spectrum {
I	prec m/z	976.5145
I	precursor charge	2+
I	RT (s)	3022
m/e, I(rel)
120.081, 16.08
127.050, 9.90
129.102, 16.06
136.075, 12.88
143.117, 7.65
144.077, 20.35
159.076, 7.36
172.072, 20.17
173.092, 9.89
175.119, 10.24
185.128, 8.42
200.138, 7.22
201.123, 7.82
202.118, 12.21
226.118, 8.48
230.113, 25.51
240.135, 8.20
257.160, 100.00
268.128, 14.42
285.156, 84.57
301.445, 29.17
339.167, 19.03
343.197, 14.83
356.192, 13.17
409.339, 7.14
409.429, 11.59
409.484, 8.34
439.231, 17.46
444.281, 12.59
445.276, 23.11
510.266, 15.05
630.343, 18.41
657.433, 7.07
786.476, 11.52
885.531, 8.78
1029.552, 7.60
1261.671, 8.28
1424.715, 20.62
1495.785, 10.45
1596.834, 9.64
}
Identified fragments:
* 445.276 = y4
* 657.433 = y6 +LV
* 786.476 = y7 +E
* 885.531 = y8 +V
* 1261.671 = y11 +DNF
* 1424.715 = y12 +Y
* 1495.785 = y13 +A
* 1596.834 = y14 +T
* 172.072 = b1 +[+57.0215]-N
* 285.156 = b2 +L
* 356.192 = b3 +A
* 129.102 = y1-18
* 268.128 = b2-17
* 339.167 = b3-17
* 439.231 = b4-18
* 510.266 = b5-18
* 144.077 = a1
* 257.160 = a2
* 173.092 = internal AT
* 185.128 = internal LA
* 120.081 = imm. F
* 136.075 = imm. Y
Top hit: [+57.0215]-NLATAYDNFVELVANLK
Estimated confidence: leaning

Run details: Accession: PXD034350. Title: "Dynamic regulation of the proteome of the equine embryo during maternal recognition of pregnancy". The origin of the sample is Equus caballus. Experimental condition: material: embryo (conceptus). Digest: trypsin. For these measurements the instrument was Q Exactive HF and fragmentation was done by HCD.